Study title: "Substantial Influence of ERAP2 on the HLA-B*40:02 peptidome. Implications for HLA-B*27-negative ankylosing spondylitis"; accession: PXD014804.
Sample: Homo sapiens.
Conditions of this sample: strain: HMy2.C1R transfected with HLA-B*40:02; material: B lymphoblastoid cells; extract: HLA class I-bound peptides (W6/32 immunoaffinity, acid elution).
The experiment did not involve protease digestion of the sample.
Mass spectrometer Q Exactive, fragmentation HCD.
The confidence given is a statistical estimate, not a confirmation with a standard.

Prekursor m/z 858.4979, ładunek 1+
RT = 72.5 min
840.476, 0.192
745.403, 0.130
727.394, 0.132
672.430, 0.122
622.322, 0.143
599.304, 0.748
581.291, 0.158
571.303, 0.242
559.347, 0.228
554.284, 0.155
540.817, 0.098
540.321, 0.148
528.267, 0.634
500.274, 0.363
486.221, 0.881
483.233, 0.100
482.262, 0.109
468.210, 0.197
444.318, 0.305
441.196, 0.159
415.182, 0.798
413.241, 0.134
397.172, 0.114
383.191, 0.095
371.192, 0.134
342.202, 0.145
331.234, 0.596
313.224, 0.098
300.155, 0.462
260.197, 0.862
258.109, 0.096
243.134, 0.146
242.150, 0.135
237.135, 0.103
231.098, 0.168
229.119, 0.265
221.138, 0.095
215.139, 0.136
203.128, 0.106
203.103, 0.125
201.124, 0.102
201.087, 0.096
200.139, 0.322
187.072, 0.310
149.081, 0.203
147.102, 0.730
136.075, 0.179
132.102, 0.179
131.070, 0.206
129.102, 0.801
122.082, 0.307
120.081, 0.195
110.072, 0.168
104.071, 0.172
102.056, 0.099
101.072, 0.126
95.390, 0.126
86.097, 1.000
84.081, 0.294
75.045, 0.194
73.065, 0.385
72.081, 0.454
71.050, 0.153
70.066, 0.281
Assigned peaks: {"86.10": "imm(L/I)", "260.20": "y2", "415.18": "b4", "599.30": "b6", "528.27": "b5", "331.23": "y3", "300.16": "b3", "500.27": "a5", "187.07": "b2", "444.32": "y4", "84.08": "imm(K-NH3)", "559.35": "y5", "840.48": "prec-H2O", "132.10": "y1", "581.29": "b6-H2O", "342.20": "int(IDL)", "413.24": "int(IDLA)", "727.39": "b7", "672.43": "y6", "397.17": "b4-H2O", "102.06": "imm(E)", "313.22": "y3-H2O"}
Match: GEIDLAKL (0.90)
Modifications: none
Mass error: +5.6 ppm
Matched intensity: 47%
Protein's organism: Homo sapiens
Precursor neutral mass: 857.491 Da